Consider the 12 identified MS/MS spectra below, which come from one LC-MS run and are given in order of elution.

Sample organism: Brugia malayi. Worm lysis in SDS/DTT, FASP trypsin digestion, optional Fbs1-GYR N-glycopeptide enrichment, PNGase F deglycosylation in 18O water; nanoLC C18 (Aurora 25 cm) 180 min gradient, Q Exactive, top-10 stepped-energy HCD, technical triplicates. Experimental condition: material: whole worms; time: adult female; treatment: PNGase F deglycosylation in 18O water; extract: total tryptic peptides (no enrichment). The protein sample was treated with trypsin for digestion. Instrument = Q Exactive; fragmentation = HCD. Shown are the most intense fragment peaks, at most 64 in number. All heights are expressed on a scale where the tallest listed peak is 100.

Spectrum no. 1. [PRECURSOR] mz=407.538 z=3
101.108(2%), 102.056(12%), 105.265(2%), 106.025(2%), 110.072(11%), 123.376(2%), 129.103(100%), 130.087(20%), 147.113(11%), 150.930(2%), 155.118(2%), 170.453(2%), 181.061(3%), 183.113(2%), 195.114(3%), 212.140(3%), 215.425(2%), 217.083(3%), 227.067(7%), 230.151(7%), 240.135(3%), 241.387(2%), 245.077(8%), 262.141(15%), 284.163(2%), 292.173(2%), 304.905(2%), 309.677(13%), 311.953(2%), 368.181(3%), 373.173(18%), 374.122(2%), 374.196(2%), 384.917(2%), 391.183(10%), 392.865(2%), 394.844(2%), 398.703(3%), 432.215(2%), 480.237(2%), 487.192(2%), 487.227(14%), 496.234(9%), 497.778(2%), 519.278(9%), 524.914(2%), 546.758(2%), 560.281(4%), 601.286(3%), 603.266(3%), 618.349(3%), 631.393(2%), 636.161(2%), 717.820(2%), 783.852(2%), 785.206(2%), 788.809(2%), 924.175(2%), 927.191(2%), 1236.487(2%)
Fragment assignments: 147.11 -> y1, 262.14 -> y2, 391.18 -> y3, 519.28 -> y4, 618.35 -> y5, 309.68 -> y5^2, 374.20 -> y6^2, 496.23 -> y8^2, 560.28 -> y9^2, 230.15 -> b2, 603.27 -> b5, 480.24 -> b8^2, 129.10 -> y1-H2O, 130.09 -> y1-NH3, 373.17 -> y3-H2O, 487.23 -> y8-H2O^2, 212.14 -> b2-H2O, 374.12 -> EDE internal, 101.11 -> immonium K, 102.06 -> immonium E
Hits:
* TKEDEVKEDK [0.99]
PTMs: none

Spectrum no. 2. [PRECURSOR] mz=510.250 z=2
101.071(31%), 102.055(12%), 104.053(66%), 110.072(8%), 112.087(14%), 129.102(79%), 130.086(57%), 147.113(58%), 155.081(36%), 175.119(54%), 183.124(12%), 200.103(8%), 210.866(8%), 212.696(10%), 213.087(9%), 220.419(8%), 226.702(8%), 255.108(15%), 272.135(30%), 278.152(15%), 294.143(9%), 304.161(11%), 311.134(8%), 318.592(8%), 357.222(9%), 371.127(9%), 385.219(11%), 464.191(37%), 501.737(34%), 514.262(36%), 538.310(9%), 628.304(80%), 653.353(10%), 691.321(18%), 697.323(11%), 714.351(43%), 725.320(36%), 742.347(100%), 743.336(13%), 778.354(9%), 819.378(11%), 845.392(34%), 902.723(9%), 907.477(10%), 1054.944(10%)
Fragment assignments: 147.11 -> y1, 278.15 -> y2, 272.14 -> b2, 385.22 -> b3, 514.26 -> b4, 628.30 -> b5, 742.35 -> b6, 129.10 -> y1-H2O, 130.09 -> y1-NH3, 255.11 -> b2-NH3, 725.32 -> b6-NH3, 357.22 -> a3, 714.35 -> a6, 501.74 -> parent-NH3^2, 102.06 -> immonium E, 104.05 -> immonium M, 112.09 -> immonium R-NH3
Hits:
* RDLENNMK [0.99]
PTMs: none

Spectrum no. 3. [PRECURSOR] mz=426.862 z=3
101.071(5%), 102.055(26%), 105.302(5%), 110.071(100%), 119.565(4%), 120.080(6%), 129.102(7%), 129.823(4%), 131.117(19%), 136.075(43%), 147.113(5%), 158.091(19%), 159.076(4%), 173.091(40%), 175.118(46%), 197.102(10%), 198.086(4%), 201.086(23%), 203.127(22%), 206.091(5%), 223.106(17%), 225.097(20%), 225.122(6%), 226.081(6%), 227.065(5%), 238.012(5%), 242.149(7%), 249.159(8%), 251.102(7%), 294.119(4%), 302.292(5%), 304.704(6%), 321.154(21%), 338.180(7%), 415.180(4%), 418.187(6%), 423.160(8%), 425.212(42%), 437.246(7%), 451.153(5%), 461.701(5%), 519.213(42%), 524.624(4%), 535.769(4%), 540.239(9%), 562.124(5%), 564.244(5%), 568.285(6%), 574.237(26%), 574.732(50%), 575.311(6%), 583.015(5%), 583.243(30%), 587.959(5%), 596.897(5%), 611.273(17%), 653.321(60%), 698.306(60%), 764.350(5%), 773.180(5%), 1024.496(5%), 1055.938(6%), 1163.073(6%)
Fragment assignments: 175.12 -> y1, 338.18 -> y2, 425.21 -> y3, 540.24 -> y4, 611.27 -> y5, 698.31 -> y6, 418.19 -> y7^2, 461.70 -> y8^2, 519.21 -> y9^2, 583.24 -> y10^2, 242.15 -> b2, 158.09 -> y1-NH3, 321.15 -> y2-NH3, 574.24 -> y10-H2O^2, 574.73 -> y10-NH3^2, 225.12 -> b2-NH3, 159.08 -> SA internal, 197.10 -> SH-CO internal, 223.11 -> SY-CO internal, 225.10 -> SH internal, 251.10 -> SY internal, 101.07 -> immonium Q, 110.07 -> immonium H, 136.08 -> immonium Y
Hits:
* LQDSHSADSYR [0.99]
PTMs: none

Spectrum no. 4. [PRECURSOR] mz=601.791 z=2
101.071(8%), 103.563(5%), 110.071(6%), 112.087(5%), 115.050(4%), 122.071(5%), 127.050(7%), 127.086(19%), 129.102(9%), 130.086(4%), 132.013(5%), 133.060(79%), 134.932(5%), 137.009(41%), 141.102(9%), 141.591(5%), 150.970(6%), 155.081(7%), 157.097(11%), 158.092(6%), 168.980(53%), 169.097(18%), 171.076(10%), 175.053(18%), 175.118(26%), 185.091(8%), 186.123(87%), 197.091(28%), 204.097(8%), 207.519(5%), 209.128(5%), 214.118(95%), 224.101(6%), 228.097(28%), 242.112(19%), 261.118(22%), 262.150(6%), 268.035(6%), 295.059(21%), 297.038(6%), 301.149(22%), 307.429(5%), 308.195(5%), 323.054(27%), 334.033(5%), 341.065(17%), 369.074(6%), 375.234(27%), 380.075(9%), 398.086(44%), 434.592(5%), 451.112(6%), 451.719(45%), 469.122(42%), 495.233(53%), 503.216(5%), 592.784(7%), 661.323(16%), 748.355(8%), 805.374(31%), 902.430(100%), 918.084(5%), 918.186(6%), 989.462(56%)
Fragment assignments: 175.12 -> y1, 262.15 -> y2, 375.23 -> y3, 661.32 -> y6, 748.36 -> y7, 805.37 -> y8, 902.43 -> y9, 451.72 -> y9^2, 989.46 -> y10, 495.23 -> y10^2, 214.12 -> b2, 301.15 -> b3, 158.09 -> y1-NH3, 197.09 -> b2-NH3, 186.12 -> a2, 592.78 -> parent-H2O^2, 127.09 -> PG-CO internal, 155.08 -> PG internal, 157.10 -> SP-CO internal, 185.09 -> SP internal, 224.10 -> SPG-H2O internal, 242.11 -> SPG internal, 112.09 -> immonium R-NH3
Hits:
* NVSPGSGNDISR [0.99]
PTMs: none

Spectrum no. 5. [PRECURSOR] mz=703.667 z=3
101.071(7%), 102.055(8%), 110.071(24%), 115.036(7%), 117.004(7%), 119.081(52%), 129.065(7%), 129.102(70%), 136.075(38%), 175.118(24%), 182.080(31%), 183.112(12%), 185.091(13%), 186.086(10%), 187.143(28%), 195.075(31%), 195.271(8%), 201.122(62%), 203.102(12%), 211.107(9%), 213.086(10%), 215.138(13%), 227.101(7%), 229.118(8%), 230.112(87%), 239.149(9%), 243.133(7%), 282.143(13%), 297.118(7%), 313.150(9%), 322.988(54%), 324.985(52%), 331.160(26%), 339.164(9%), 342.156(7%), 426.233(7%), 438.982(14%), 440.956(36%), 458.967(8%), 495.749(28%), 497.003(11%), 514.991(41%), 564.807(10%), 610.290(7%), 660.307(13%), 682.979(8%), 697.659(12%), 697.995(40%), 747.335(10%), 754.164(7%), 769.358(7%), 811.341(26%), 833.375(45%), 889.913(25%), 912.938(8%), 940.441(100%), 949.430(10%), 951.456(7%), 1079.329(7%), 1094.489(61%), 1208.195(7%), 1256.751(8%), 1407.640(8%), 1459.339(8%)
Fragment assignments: 175.12 -> y1, 660.31 -> y5, 747.34 -> y6, 1094.49 -> y9, 833.38 -> y14^2, 889.91 -> y15^2, 940.44 -> y16^2, 230.11 -> b2, 331.16 -> b3, 213.09 -> b2-NH3, 313.15 -> b3-H2O, 426.23 -> b4-H2O, 697.66 -> parent-H2O^3, 698.00 -> parent-NH3^3, 101.07 -> immonium Q, 102.06 -> immonium E, 136.08 -> immonium Y
Hits:
* TQTIEEGQKPSYSPWSDR [0.90]
PTMs: none

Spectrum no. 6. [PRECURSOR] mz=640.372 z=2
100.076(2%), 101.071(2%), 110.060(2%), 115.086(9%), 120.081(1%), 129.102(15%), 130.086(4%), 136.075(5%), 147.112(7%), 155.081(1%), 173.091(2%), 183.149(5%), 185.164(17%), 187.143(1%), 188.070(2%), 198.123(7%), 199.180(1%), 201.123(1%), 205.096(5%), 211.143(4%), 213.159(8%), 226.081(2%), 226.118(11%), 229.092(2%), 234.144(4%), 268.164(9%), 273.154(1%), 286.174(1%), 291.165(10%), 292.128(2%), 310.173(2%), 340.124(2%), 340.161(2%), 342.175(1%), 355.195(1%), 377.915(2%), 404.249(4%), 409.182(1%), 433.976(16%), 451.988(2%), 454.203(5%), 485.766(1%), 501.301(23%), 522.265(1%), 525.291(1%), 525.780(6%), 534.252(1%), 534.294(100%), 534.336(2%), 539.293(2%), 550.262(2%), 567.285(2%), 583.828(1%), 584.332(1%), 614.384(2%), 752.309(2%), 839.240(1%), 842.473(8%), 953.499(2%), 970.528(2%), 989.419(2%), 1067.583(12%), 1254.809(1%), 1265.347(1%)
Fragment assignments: 147.11 -> y1, 234.14 -> y2, 291.17 -> y3, 404.25 -> y4, 501.30 -> y5, 614.38 -> y6, 842.47 -> y8, 970.53 -> y9, 485.77 -> y9^2, 1067.58 -> y10, 534.29 -> y10^2, 583.83 -> y11^2, 213.16 -> b2, 129.10 -> y1-H2O, 130.09 -> y1-NH3, 273.15 -> y3-H2O, 953.50 -> y9-NH3, 525.29 -> y10-H2O^2, 525.78 -> y10-NH3^2, 185.16 -> a2, 183.15 -> LP-CO internal, 198.12 -> PQ-CO internal, 211.14 -> LP internal, 226.12 -> PQ internal, 229.09 -> NN internal, 268.16 -> PLG internal, 340.16 -> PQN internal, 342.18 -> NNL internal, 355.20 -> PLGS internal, 454.20 -> PQNN internal, 567.29 -> PQNNL internal, 101.07 -> immonium Q, 584.33 -> y11^2 isotope
Hits:
* IVPQNNLPLGSK [0.99]
PTMs: none

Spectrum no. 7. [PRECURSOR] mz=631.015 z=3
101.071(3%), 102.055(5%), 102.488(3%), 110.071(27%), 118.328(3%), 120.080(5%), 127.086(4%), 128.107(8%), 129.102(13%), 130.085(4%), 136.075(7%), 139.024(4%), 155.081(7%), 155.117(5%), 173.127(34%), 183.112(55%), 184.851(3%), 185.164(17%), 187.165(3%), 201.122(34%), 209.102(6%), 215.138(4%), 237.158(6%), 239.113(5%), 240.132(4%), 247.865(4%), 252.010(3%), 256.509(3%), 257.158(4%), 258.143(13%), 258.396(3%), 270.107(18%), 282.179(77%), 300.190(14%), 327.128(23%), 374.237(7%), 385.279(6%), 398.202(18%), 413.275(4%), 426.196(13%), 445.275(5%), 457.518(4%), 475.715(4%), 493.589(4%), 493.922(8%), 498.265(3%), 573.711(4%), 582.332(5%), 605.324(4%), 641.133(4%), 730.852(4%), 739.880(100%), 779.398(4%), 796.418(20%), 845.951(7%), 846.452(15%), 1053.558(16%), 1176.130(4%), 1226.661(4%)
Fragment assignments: 374.24 -> y3, 445.28 -> y4, 582.33 -> y5, 1053.56 -> y10, 605.32 -> y12^2, 739.88 -> y15^2, 796.42 -> y16^2, 845.95 -> y17^2, 201.12 -> b2, 300.19 -> b3, 413.28 -> b4, 129.10 -> y1-H2O, 130.09 -> y1-NH3, 257.16 -> y2-H2O, 258.14 -> y2-NH3, 183.11 -> b2-H2O, 282.18 -> b3-H2O, 173.13 -> a2, 385.28 -> a4, 127.09 -> PG-CO internal, 155.08 -> PG internal, 209.10 -> HA internal, 215.14 -> LT internal, 239.11 -> TH internal, 270.11 -> PGD internal, 327.13 -> PGDG internal, 426.20 -> PGDGV internal, 101.07 -> immonium Q, 102.06 -> immonium E, 110.07 -> immonium H
Hits:
* VTVIPGDGVGAELTHAVQK [0.90]
PTMs: none

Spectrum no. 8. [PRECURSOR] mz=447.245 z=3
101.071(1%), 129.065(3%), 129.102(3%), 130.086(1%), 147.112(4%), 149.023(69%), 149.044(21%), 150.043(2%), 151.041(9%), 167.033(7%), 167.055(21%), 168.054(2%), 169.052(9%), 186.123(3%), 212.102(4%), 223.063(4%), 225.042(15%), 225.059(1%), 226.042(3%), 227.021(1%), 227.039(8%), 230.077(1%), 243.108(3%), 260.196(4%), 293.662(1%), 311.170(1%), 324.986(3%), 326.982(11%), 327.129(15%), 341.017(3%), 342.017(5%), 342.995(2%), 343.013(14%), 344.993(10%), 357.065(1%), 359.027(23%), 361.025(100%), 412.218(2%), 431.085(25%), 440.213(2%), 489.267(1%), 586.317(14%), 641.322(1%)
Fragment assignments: 147.11 -> y1, 260.20 -> y2, 489.27 -> y4, 586.32 -> y5, 293.66 -> y5^2, 129.07 -> b2, 243.11 -> b3, 641.32 -> b7, 129.10 -> y1-H2O, 130.09 -> y1-NH3, 101.07 -> a2
Hits:
* GANVADLLPNDIK [0.90]
PTMs: none

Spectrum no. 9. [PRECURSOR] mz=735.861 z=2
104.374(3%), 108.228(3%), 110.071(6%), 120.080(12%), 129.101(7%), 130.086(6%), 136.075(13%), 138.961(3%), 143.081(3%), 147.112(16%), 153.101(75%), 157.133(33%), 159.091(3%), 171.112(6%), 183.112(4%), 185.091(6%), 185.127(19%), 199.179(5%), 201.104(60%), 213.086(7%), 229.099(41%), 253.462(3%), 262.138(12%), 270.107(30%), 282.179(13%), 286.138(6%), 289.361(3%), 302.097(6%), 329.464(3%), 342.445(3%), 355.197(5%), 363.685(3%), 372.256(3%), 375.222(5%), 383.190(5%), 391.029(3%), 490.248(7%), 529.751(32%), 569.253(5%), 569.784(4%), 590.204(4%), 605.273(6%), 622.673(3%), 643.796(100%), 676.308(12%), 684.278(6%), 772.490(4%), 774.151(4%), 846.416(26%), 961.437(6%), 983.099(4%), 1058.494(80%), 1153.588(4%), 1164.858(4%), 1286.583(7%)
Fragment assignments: 147.11 -> y1, 262.14 -> y2, 375.22 -> y3, 490.25 -> y4, 605.27 -> y5, 676.31 -> y6, 846.42 -> y8, 961.44 -> y9, 1058.49 -> y10, 529.75 -> y10^2, 1286.58 -> y12, 643.80 -> y12^2, 185.13 -> b2, 282.18 -> b3, 129.10 -> y1-H2O, 130.09 -> y1-NH3, 157.13 -> a2, 171.11 -> GL internal, 185.09 -> PD-CO internal, 201.10 -> PM-CO internal, 213.09 -> PD internal, 229.10 -> PM internal, 270.11 -> PDG internal, 286.14 -> DGL internal, 302.10 -> ADD internal, 383.19 -> PDGL internal, 569.25 -> PDGLAD internal
Hits:
* ALPMPDGLADDIDK [0.99]
PTMs: none

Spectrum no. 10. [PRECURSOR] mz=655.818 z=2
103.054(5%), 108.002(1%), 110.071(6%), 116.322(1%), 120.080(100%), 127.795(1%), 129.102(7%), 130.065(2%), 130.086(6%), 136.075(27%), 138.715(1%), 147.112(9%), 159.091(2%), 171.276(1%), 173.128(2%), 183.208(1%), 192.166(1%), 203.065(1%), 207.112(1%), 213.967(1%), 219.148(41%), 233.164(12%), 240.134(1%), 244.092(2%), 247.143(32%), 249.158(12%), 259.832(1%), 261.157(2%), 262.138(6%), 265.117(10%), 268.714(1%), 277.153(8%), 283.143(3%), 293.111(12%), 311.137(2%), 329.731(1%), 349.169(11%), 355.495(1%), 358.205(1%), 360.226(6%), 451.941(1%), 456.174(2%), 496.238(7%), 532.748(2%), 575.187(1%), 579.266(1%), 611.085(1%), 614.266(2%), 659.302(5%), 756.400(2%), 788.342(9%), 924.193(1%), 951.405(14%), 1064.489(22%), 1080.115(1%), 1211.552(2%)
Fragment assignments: 147.11 -> y1, 262.14 -> y2, 349.17 -> y3, 496.24 -> y4, 659.30 -> y5, 788.34 -> y6, 951.41 -> y7, 1064.49 -> y8, 532.75 -> y8^2, 1211.55 -> y9, 247.14 -> b2, 360.23 -> b3, 129.10 -> y1-H2O, 130.09 -> y1-NH3, 219.15 -> a2, 203.07 -> SD internal, 233.16 -> FL-CO internal, 249.16 -> LY-CO internal, 261.16 -> FL internal, 265.12 -> YE-CO internal, 277.15 -> LY internal, 283.14 -> YF-CO internal, 293.11 -> YE internal, 311.14 -> YF internal, 456.17 -> YEY internal, 120.08 -> immonium F, 136.08 -> immonium Y
Hits:
* VFLYEYFSDK [0.99]
PTMs: none

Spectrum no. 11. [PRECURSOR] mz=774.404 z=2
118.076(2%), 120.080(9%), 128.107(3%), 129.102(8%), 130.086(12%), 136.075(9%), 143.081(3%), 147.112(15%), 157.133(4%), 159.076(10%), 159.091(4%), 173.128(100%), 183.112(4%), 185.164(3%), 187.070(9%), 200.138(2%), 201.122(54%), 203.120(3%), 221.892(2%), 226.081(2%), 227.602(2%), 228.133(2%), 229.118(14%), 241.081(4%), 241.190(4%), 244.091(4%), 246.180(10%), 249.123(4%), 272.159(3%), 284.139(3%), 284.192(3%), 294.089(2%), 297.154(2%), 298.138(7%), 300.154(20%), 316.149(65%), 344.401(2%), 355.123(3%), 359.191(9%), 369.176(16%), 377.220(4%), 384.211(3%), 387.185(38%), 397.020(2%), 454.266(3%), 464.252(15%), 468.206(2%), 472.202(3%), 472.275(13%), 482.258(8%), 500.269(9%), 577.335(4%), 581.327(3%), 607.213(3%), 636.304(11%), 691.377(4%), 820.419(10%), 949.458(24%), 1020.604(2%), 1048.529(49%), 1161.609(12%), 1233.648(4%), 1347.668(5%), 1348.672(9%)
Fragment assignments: 147.11 -> y1, 246.18 -> y2, 377.22 -> y3, 464.25 -> y4, 577.34 -> y5, 691.38 -> y6, 820.42 -> y7, 949.46 -> y8, 1048.53 -> y9, 1161.61 -> y10, 1347.67 -> y12, 201.12 -> b2, 316.15 -> b3, 387.19 -> b4, 500.27 -> b5, 129.10 -> y1-H2O, 130.09 -> y1-NH3, 183.11 -> b2-H2O, 298.14 -> b3-H2O, 369.18 -> b4-H2O, 482.26 -> b5-H2O, 581.33 -> b6-H2O, 173.13 -> a2, 359.19 -> a4, 472.28 -> a5, 159.08 -> DA-CO internal, 187.07 -> DA internal, 200.14 -> NI-CO internal, 226.08 -> EN-H2O internal, 228.13 -> NI internal, 229.12 -> LD internal, 244.09 -> EN internal, 300.15 -> LDA internal, 472.20 -> VEEN internal
Hits:
* SLDAIVEENISMVK [0.99]
PTMs: none

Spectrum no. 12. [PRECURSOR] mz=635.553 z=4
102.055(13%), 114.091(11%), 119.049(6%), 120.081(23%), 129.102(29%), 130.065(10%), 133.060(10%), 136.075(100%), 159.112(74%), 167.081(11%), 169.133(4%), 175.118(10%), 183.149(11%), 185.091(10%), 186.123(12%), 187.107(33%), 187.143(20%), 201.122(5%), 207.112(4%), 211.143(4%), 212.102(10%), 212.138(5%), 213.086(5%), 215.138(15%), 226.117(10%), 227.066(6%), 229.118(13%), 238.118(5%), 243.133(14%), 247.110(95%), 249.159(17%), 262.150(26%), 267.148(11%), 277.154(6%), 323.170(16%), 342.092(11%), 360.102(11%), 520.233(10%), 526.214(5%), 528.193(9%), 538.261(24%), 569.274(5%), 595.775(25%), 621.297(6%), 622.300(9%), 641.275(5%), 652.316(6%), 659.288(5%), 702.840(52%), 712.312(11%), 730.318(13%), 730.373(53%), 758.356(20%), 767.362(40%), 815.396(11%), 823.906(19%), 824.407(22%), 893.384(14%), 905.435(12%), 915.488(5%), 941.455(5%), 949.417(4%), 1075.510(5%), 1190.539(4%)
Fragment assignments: 175.12 -> y1, 262.15 -> y2, 520.23 -> y4, 730.37 -> y6, 915.49 -> y8, 1075.51 -> y9, 538.26 -> y9^2, 1190.54 -> y10, 595.78 -> y10^2, 652.32 -> y11^2, 702.84 -> y12^2, 767.36 -> y13^2, 823.91 -> y14^2, 905.44 -> y15^2, 187.11 -> b2, 659.29 -> b6, 730.32 -> b7, 893.38 -> b8, 758.36 -> y13-H2O^2, 815.40 -> y14-NH3^2, 528.19 -> b5-H2O, 641.28 -> b6-H2O, 712.31 -> b7-H2O, 159.11 -> a2, 183.15 -> PI-CO internal, 186.12 -> GK internal, 187.14 -> TI-CO internal, 201.12 -> VE-CO internal, 211.14 -> PI internal, 215.14 -> TI internal, 229.12 -> VE internal, 243.13 -> LE internal, 249.16 -> YL-CO internal, 277.15 -> YL internal, 342.09 -> EDD-H2O internal, 360.10 -> EDD internal, 102.06 -> immonium E, 136.08 -> immonium Y, 824.41 -> y14^2 isotope
Hits:
* SVEDDLAYLETIDC(cam)GKPIEESR [0.99]
PTMs: carbamidomethylation on C14